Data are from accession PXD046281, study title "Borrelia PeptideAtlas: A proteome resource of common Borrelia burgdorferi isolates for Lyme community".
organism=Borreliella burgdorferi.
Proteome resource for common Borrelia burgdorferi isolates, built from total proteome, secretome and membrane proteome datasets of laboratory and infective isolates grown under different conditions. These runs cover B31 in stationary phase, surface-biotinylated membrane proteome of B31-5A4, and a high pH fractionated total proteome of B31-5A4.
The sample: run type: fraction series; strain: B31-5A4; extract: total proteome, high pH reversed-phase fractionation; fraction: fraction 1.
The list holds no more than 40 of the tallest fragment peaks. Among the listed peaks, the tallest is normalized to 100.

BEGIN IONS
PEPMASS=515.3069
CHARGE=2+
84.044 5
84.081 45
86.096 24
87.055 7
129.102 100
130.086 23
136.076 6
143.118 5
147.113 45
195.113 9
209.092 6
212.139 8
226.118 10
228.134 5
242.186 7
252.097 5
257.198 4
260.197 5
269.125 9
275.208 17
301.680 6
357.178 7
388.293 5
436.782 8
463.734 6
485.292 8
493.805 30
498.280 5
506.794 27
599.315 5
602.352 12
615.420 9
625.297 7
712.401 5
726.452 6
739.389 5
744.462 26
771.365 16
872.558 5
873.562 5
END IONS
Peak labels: [(84.044, "Imm-E-H2O"), (84.081, "Imm-K-NH3"), (86.096, "Imm-L/I"), (87.055, "Imm-N"), (129.102, "y1-H2O"), (130.086, "y1-NH3"), (147.113, "y1"), (257.198, "y2-H2O"), (275.208, "y2"), (357.178, "internal NEI"), (388.293, "y3"), (436.782, "y7++"), (726.452, "y6-H2O"), (744.462, "y6"), (872.558, "y7"), (873.562, "y7 isotope")]
Likeliest peptide: [Acetyl]-NKNEILKK via the M+1 peak [leaning, 80%]; else [Acetyl]-N[Deamidated]KNEILKK [doubtful, 5%]
Deamidation and a 13C precursor both add about 1 Da.